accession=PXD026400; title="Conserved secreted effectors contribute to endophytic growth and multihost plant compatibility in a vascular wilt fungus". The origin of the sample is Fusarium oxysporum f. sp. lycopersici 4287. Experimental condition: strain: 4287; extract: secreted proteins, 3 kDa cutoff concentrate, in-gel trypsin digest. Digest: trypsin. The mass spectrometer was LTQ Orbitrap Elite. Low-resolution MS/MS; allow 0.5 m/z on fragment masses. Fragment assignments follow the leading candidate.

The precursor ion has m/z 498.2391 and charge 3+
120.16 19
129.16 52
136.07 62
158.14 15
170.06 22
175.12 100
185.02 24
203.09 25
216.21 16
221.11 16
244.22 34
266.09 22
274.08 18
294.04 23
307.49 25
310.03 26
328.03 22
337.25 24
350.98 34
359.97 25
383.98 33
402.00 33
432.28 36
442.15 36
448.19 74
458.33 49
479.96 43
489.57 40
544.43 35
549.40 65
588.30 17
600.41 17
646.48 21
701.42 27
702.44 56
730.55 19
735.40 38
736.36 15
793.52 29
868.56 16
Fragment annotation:
y1 +R 175.12
y4 +GTD 448.19
y5 +T 549.40
y6 +W 735.40
y8(2+) +EI 489.57
b2 +KD 244.22
y1-17 158.14
a2 216.21
y6 isotope 736.36
Best candidate: KDSQGEIWTGTDR (prob. 50%); else KDSQGELWTGTDR (prob. 50%)